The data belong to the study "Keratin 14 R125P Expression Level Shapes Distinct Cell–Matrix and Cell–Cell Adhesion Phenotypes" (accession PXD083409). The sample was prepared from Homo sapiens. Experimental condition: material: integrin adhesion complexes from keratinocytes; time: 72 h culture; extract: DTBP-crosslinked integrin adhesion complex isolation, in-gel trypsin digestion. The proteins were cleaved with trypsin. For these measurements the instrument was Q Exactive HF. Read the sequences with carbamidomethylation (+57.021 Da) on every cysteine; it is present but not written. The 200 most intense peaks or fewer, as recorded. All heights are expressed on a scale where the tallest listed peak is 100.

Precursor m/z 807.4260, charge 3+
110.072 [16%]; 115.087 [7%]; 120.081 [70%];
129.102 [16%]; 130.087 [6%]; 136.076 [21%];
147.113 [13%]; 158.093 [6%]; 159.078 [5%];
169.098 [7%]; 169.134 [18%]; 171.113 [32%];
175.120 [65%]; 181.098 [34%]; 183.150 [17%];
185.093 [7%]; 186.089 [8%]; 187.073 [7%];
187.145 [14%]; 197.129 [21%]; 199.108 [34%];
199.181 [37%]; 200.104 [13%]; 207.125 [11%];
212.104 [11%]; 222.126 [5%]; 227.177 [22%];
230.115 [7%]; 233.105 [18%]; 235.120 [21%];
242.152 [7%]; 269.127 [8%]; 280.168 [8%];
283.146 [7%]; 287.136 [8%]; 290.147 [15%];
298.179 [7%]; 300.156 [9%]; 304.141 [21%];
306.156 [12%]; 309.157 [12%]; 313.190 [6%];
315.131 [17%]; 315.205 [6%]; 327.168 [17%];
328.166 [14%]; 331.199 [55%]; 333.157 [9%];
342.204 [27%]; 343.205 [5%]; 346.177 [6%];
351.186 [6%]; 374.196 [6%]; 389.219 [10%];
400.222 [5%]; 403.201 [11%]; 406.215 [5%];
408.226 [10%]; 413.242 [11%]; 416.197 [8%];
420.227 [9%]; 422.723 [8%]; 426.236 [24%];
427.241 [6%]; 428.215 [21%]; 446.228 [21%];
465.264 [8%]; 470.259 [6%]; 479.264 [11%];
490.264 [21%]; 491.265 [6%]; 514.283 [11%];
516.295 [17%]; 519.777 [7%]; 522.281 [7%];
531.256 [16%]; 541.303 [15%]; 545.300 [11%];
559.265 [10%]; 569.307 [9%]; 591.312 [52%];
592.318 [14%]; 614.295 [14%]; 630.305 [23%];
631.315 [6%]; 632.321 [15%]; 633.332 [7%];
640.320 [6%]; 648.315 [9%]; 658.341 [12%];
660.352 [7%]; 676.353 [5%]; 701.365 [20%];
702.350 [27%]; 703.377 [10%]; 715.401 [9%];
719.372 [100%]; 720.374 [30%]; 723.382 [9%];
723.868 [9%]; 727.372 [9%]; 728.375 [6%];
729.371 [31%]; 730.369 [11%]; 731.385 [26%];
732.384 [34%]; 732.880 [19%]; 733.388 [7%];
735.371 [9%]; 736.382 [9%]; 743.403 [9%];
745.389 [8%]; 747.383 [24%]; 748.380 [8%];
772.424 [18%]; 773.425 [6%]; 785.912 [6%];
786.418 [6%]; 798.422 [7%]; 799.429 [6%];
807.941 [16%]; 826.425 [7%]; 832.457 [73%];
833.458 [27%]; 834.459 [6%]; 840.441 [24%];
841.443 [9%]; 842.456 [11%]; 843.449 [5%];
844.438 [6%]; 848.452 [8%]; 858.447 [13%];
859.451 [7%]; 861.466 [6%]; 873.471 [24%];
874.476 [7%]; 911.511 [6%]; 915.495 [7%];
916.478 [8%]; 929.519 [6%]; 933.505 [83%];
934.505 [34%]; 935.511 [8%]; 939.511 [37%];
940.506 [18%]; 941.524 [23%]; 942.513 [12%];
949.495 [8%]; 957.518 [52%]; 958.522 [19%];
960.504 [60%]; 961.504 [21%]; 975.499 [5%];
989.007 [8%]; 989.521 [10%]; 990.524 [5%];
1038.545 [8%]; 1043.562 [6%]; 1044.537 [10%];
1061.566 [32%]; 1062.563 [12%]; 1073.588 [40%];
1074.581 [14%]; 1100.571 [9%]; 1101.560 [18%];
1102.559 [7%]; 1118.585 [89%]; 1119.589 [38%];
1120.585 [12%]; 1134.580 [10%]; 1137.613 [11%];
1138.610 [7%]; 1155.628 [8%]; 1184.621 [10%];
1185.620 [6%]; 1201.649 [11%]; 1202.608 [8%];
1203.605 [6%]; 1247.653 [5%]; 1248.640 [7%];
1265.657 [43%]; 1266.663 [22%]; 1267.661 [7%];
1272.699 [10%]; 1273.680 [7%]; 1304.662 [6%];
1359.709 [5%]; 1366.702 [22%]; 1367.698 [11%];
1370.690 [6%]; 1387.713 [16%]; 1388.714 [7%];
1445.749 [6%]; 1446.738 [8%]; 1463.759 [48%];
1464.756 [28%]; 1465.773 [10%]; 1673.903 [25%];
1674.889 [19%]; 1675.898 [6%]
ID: VPTQP[Oxidation]HAPIPTFGQTIQTTVDR (prob. 0.35); or VPTQPH[Oxidation]APIPTFGQTIQTTVDR (prob. 0.35)
Measured neutral mass: 2419.256 Da
Peak labels (best match): y1 = 175.120, y2 = 290.147, y3 = 389.219, y4 = 490.264, y5 = 591.312, y6 = 719.372, y7 = 832.457, y8 = 933.505, y9 = 1061.566, y10 = 1118.585, y11 = 1265.657, y11^2 = 633.332, y12 = 1366.702, y13 = 1463.759, y13^2 = 732.384, y15 = 1673.903, b2 = 197.129, b3 = 298.179, b4 = 426.236, b7 = 747.383, b7^2 = 374.196, b8 = 844.438, b8^2 = 422.723, b9 = 957.518, b9^2 = 479.264, b11 = 1155.628, b13 = 1359.709, y1-17 = 158.093, y6-18 = 701.365, y6-17 = 702.350, y6-18^2 = 351.186, y8-17 = 916.478, y9-18 = 1043.562, y9-17 = 1044.537, y9-18^2 = 522.281, y10-18 = 1100.571, y10-17 = 1101.560, y11-18 = 1247.653, y11-17 = 1248.640, y13-18 = 1445.749, y13-17 = 1446.738, y13-18^2 = 723.382, y13-17^2 = 723.868, b3-18 = 280.168, b4-18 = 408.226, b7-18 = 729.371, b8-18 = 826.425, b9-18 = 939.511, b9-18^2 = 470.259, b11-18 = 1137.613, b11-18^2 = 569.307, b15-18^2 = 785.912, b16-18^2 = 842.456, a2 = 169.134, a9 = 929.519, internal AP = 169.098, internal PT-28 = 171.113, internal PT-18 = 181.098, internal GQ = 186.089, internal PT = 199.108, internal TQ-18 = 212.104, internal TQ = 230.115, internal IQ = 242.152, internal GQT-18 = 269.127, internal GQT = 287.136, internal HAP = 306.156, internal PTQ-18 = 309.157, internal PTQ = 327.168, internal PTF-18 = 328.166, internal FGQ = 333.157, internal PTF = 346.177, internal GQTI = 400.222, internal PTFG = 403.201, internal PTFGQ = 531.256, internal PTQP[Oxidation]HA = 648.315, immonium H = 110.072, immonium F = 120.081, b4 iso1 = 427.241, y4 iso1 = 491.265, y5 iso1 = 592.318, y6 iso1 = 720.374, b7-18 iso1 = 730.369, y13^2 iso1 = 732.880, y13^2 iso2 = 733.388, b7 iso1 = 748.380, b15-18^2 iso1 = 786.418, y7 iso1 = 833.458, y7 iso2 = 834.459, y8 iso1 = 934.505, y8 iso2 = 935.511, b9-18 iso1 = 940.506, b9 iso1 = 958.522, y9 iso1 = 1062.563, y10-17 iso1 = 1102.559, y10 iso1 = 1119.589, y10 iso2 = 1120.585, b11-18 iso1 = 1138.610, y11 iso1 = 1266.663, y11 iso2 = 1267.661, y12 iso1 = 1367.698, y13 iso1 = 1464.756